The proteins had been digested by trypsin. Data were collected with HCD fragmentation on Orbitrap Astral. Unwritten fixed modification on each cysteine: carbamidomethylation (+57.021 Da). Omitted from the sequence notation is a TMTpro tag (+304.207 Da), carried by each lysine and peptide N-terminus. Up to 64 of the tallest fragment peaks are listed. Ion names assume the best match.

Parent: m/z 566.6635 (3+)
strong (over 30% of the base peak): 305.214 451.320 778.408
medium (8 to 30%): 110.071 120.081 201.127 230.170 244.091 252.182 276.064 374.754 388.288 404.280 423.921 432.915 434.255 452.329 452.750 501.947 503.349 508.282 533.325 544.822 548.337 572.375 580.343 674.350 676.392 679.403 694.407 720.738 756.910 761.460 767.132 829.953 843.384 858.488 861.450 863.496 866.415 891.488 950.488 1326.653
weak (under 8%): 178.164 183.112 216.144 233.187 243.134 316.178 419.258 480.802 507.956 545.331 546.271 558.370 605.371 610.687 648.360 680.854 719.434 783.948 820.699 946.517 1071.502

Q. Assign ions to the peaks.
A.
305.214 → cleaved tag
404.280 → b1
451.320 → y1
503.349 → b2
548.337 → y2-NH3
676.392 → y3-H2O
694.407 → y3
778.408 → b4
863.496 → a5
891.488 → b5

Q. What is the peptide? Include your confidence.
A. VVCDLIENK 98%

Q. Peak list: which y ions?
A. y1 and y3.

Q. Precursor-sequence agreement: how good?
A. Calc. m/z 566.6632, error +0.5 ppm.

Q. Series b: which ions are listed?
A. b1, b2, b4 and b5.